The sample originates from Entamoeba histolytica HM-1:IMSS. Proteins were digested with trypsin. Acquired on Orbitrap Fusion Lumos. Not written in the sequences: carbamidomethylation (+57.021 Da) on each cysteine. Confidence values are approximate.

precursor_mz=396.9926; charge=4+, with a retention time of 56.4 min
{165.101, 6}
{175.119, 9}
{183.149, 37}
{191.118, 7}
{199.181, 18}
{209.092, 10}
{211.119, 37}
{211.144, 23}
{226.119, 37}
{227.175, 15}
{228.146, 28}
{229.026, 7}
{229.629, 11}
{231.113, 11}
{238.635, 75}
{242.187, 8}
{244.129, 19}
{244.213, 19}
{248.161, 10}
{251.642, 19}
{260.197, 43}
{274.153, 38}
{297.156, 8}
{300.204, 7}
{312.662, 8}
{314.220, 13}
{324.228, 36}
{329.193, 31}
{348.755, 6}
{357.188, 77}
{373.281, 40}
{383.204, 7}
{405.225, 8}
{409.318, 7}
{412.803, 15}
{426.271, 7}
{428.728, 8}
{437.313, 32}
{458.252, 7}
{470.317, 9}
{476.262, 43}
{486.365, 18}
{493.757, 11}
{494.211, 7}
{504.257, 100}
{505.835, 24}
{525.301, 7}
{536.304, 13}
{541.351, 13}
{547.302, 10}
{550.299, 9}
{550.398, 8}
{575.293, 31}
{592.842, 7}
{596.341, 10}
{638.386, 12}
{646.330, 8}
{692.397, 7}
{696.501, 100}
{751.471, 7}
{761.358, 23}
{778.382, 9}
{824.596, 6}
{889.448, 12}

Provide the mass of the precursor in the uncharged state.
Neutral mass = 4 × (m/z − 1.00728) = 1583.941 Da.

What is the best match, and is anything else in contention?
AREFAADKPIILLK
Reliability: very strong

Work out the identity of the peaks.
183.149 (internal PI-CO), 199.181 (internal II-CO), 211.119 (b2-NH3), 211.144 (internal PI), 227.175 (internal II), 228.146 (b2), 242.187 (y2-H2O), 244.129 (internal DK), 260.197 (y2), 297.156 (b8+++), 324.228 (internal PII), 329.193 (a3), 348.755 (y6++), 357.188 (b3), 373.281 (y3), 412.803 (y7++), 437.313 (internal PIIL), 470.317 (y8++), 476.262 (a4), 486.365 (y4), 493.757 (b9++), 504.257 (b4), 505.835 (y9++), 541.351 (y10++), 547.302 (a5), 550.299 (b10++), 550.398 (internal PIILL), 575.293 (b5), 646.330 (b6), 696.501 (y6), 761.358 (b7), 824.596 (y7), 889.448 (b8)